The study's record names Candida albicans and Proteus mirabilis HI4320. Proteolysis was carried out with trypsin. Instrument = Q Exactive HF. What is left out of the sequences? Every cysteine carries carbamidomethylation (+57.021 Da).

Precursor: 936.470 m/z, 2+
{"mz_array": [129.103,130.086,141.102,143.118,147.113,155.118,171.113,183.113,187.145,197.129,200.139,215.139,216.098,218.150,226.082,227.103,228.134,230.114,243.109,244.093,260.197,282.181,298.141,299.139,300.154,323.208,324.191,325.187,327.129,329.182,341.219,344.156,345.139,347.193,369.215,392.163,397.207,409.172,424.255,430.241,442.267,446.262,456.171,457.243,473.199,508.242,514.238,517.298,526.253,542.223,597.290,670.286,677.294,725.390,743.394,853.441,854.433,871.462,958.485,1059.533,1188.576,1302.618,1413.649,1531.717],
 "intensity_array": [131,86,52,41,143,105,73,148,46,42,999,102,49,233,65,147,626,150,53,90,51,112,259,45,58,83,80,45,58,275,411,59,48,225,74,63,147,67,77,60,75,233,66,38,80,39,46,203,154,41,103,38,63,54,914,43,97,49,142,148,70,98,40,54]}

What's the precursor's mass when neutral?
In daltons, 1870.925, from (m/z − 1.00728) × 2.

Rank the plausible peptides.
NLLTQNETSQPEAVEAK
Est. probability: 99%

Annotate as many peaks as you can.
y1 at 147.113; y2 at 218.150; y3 at 347.193; y4 at 446.262; y5 at 517.298; y7 at 743.394; y9 at 958.485; y10 at 1059.533; y11 at 1188.576; y12 at 1302.618; y14 at 1531.717; b2 at 228.134; b3 at 341.219; b4 at 442.267; y1-H2O at 129.103; y1-NH3 at 130.086; y3-H2O at 329.182; y7-H2O at 725.390; y8-H2O at 853.441; y8-NH3 at 854.433; y13-NH3 at 1413.649; b3-H2O at 323.208; b3-NH3 at 324.191; b4-H2O at 424.255; a2 at 200.139; int(AV-CO) at 143.118; int(AV) at 171.113; int(LT-CO) at 187.145; int(LT-H2O) at 197.129; int(LT) at 215.139; int(SQ) at 216.098; int(NE-H2O) at 226.082; int(PE) at 227.103; int(TQ) at 230.114; int(QN) at 243.109; int(NE) at 244.093; int(PEA) at 298.141; int(EAV) at 300.154; int(NET-H2O) at 327.129; int(TQN) at 344.156; int(NET) at 345.139; int(PEAV) at 397.207; int(LTQN) at 457.243; int(TQNE) at 473.199; int(PEAVE) at 526.253; int(PEAVEA) at 597.290